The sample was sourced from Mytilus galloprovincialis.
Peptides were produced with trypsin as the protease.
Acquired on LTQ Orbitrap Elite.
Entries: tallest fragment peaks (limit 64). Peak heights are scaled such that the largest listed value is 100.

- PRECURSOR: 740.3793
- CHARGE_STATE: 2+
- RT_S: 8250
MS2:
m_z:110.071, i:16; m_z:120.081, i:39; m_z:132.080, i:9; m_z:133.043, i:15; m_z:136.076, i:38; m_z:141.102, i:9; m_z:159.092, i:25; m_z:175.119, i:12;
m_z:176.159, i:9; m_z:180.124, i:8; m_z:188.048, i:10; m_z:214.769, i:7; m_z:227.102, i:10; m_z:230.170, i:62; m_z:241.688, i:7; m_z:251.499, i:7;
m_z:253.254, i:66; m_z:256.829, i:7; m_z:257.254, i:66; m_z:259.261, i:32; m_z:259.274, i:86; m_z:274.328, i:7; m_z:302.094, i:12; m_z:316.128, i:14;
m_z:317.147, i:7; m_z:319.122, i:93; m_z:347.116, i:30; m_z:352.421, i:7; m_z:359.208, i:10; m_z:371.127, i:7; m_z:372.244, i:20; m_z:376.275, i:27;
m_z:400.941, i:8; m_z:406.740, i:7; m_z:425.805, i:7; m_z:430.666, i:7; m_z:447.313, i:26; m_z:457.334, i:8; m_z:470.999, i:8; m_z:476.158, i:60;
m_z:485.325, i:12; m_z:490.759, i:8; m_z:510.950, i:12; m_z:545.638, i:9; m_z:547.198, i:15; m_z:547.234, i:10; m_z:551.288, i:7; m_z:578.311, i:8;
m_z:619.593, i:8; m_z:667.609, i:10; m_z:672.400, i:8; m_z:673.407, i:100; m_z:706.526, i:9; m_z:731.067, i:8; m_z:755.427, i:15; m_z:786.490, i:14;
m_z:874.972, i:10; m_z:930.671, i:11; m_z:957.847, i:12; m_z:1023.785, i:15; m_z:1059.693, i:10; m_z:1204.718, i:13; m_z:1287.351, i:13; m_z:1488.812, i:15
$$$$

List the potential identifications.
1. C(cam)WEAFLPEAK(tmt) (confidence 99%)

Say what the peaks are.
{"y1": 376.275, "y2": 447.313, "y4": 673.407, "y5": 786.490, "b2": 347.116, "b3": 476.158, "b4": 547.198, "a1": 133.043, "a2": 319.122, "immonium F": 120.081, "immonium W": 159.092, "tag ion": 230.170}

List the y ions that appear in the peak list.
y1, y2, y4 and y5.

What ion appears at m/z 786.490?
That peak, m/z 786.490, is y5: the last 5 residues (LPEAK), charge 1+.

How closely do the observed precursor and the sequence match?
m/z calculated: 740.3788. Resulting error: +0.7 ppm.